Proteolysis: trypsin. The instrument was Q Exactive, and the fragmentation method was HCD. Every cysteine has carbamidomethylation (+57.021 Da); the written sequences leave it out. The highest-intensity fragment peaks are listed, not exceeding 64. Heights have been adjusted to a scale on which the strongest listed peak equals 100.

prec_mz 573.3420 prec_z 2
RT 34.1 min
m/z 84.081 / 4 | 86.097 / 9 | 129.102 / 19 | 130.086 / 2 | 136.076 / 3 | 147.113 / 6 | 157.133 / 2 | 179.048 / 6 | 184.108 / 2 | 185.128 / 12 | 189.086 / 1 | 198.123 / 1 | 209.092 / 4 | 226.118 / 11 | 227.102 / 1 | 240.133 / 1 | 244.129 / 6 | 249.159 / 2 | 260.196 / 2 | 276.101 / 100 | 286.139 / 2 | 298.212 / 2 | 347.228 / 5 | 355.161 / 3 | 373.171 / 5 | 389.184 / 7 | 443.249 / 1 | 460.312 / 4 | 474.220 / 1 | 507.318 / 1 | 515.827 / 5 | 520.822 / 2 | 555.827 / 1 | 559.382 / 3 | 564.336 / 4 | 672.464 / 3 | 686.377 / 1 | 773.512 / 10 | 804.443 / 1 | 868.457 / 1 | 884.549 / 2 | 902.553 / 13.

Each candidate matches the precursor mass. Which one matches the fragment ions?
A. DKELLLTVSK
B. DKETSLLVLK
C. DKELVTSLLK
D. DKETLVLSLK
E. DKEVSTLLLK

D - DKETLVLSLK.

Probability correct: 0.99
What each peak is:
y1	147.113
y2	260.196
y3	347.228
y4	460.312
y5	559.382
y6	672.464
y7	773.512
y8	902.553
y9^2	515.827
b2	244.129
b3	373.171
b4	474.220
b6	686.377
y1-H2O	129.102
y1-NH3	130.086
y8-H2O	884.549
y9-NH3^2	507.318
b2-H2O	226.118
b2-NH3	227.102
b3-H2O	355.161
parent-H2O^2	564.336
internal-ETLV	443.249
immonium K-NH3	84.081
immonium L/I	86.097